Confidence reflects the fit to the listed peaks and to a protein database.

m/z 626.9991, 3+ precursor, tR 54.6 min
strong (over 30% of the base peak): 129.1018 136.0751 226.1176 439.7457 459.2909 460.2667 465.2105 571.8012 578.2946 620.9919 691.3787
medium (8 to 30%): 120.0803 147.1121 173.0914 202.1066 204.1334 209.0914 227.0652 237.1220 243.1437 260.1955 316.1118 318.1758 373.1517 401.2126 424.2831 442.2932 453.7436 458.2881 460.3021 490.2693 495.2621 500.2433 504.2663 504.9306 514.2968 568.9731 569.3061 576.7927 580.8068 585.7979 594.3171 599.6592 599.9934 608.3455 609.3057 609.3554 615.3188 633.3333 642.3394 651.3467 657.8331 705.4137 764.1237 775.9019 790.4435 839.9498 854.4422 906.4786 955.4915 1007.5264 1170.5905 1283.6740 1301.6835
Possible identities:
#1 EAKIRYYTYLIM[Oxidation]NKG - 0.99
Mass error: +2.4 ppm | Backbone bonds with an ion: 9 of 14 | Protein: Complement C3 (C3, P01024) | Protein's organism: Homo sapiens | Stretches of unproven order: E1-A2, I4-Y7, K14-G15
Ion assignments: 204.13 = y2 | 318.18 = y3 | 465.21 = y4 | 578.29 = y5 | 691.38 = y6 | 854.44 = y7 | 955.49 = y8 | 775.90 = y12^2 | 839.95 = y13^2 | 1301.68 = b10 | 651.35 = b10^2 | 401.21 = y4-64 | 514.30 = y5-64 | 790.44 = y7-64 | 906.48 = b7-18 | 453.74 = b7-18^2 | 1007.53 = b8-18 | 504.27 = b8-18^2 | 1170.59 = b9-18 | 585.80 = b9-18^2 | 1283.67 = b10-18 | 642.34 = b10-18^2 | 173.09 = a2 | 620.99 = p-18^3 | 136.08 = imm Y

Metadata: The biological source of the sample is Homo sapiens. Experimental condition: material: tumor tissue; clinical group: clear cell renal cell carcinoma; extract: HLA class II peptides (Tü39 and L243 immunoprecipitation). Peptides analyzed as is, no protease digest. Fragmentation was carried out by HCD, with LTQ Orbitrap as the instrument.